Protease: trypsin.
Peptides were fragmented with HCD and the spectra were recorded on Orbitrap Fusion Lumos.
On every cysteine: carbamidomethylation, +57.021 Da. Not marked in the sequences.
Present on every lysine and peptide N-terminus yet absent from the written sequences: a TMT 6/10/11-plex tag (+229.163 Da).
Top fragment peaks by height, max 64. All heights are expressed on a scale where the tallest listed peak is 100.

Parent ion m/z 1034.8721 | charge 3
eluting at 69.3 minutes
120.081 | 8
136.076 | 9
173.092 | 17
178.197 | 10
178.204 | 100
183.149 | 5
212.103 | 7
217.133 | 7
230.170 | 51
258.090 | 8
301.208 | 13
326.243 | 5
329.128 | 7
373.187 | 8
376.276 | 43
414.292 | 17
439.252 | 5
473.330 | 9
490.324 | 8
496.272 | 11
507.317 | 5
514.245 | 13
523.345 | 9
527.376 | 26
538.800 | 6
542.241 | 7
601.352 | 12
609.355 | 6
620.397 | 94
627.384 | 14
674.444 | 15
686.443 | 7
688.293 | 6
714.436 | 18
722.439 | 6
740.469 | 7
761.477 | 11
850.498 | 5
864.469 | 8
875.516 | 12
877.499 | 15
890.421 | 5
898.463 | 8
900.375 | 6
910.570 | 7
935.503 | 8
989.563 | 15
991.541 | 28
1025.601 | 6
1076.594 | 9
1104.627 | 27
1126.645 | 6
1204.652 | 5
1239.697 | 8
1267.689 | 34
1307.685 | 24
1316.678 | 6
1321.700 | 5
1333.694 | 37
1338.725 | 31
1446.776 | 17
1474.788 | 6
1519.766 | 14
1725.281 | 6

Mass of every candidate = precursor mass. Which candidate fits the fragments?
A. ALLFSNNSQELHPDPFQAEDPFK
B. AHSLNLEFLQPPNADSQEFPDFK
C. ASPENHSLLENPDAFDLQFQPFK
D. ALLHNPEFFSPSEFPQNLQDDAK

A, namely ALLFSNNSQELHPDPFQAEDPFK.

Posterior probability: 0.99
Assignments:
immonium F	120.081
cleaved tag	230.170
b1	301.208
int. PFQ	373.187
y1	376.276
b2	414.292
y2	523.345
b3	527.376
y3	620.397
b4	674.444
int. PFQAED	688.293
b5	761.477
y5	864.469
b6	875.516
b14++	898.463
y6	935.503
b7	989.563
b8	1076.594
b9	1204.652
y9	1307.685
b10-NH3	1316.678
b10	1333.694
b11	1446.776
y11	1519.766